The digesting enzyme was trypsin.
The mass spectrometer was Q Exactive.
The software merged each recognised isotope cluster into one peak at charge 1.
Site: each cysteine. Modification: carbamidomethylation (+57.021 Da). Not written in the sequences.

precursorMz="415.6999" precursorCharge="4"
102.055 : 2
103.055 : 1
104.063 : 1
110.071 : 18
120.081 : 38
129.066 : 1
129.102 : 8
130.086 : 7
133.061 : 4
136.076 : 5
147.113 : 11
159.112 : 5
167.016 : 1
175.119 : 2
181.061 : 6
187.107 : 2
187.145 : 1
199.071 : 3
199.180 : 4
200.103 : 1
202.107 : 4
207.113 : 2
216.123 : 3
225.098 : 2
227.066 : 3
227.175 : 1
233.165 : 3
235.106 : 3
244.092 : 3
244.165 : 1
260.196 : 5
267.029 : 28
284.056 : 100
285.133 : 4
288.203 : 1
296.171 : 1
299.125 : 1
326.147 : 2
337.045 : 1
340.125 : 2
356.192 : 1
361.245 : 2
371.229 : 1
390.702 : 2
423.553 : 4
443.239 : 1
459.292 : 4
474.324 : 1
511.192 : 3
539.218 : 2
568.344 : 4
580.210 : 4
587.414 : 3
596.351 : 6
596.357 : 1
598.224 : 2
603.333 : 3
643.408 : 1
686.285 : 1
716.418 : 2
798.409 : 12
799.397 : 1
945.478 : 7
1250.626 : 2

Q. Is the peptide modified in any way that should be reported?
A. The answer is no.

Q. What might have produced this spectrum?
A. EDFHSVFSDHAQIK, probability 99%

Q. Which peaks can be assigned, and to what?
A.
ion	m/z
a1+	102.055
imm(H)	110.071
imm(F)	120.081
y1-H2O+	129.102
y1-NH3+	130.086
y1+	147.113
b2-H2O+	227.066
y2+	260.196
int(SDH)	340.125
y6++	356.192
y3-NH3+	371.229
y7-H2O++	390.702
y11+++	423.553
y4+	459.292
b4-H2O+	511.192
y5+	596.351
b5-H2O+	598.224
y7+	798.409
y8+	945.478
y11-H2O+	1250.626

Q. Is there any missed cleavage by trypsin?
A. It has none.

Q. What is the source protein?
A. Lupus La protein isoform X1 (ssb, A0AC58JQB7), residues 328 to 341.